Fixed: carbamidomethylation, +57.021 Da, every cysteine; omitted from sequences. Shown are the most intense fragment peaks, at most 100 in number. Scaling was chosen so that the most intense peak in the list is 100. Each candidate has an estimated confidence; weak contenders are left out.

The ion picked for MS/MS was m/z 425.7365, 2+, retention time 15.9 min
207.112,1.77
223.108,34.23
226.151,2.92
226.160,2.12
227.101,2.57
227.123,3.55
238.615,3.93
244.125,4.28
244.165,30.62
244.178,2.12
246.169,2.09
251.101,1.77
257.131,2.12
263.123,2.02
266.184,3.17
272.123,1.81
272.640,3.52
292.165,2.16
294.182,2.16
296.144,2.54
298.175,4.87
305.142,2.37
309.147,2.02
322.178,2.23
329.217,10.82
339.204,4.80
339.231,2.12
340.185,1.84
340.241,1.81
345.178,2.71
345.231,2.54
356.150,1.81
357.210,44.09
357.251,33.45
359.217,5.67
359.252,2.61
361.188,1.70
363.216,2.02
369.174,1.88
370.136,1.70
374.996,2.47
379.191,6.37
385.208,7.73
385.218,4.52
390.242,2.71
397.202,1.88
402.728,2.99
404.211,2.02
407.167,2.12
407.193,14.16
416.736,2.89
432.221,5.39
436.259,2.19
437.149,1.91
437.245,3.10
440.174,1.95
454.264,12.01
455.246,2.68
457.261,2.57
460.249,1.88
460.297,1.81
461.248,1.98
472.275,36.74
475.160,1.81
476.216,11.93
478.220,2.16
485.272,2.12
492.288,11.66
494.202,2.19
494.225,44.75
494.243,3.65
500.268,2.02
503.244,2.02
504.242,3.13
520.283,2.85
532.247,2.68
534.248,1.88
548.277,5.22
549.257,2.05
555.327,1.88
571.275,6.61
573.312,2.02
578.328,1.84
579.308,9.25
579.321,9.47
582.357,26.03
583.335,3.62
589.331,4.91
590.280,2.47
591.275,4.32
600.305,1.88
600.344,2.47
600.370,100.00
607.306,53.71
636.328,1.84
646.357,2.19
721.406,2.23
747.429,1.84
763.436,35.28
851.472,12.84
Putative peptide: SYKDLPK - 99%
Modified residues: none | Calculated mass: 849.4596 Da | Explained intensity: 68% | Cleavages seen: 5 of 6 | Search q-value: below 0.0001 | Taxon: Caulobacter vibrioides | Observed mass: 849.458 Da
Interpreted peaks:
a(2): 223.108
b(4)-H2O++: 238.615
y(2): 244.165
b(2): 251.101
int(YK): 292.165
int(KDL): 357.210
y(3): 357.251
b(3)-H2O: 361.188
b(3): 379.191
int(YKD): 407.193
precursor-H2O++: 416.736
y(4)-H2O: 454.264
y(4)-NH3: 455.246
y(4): 472.275
b(4)-H2O: 476.216
b(4): 494.225
a(5): 579.308
y(5)-H2O: 582.357
y(5)-NH3: 583.335
b(5)-NH3: 590.280
y(5): 600.370
b(5): 607.306
y(6): 763.436

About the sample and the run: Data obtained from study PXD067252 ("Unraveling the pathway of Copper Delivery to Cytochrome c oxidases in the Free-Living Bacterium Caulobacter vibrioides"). The biological material was derived from Caulobacter vibrioides NA1000. Sample details: strain: NA1000; material: whole cells. The digesting enzyme was trypsin. Data acquired on timsTOF Pro.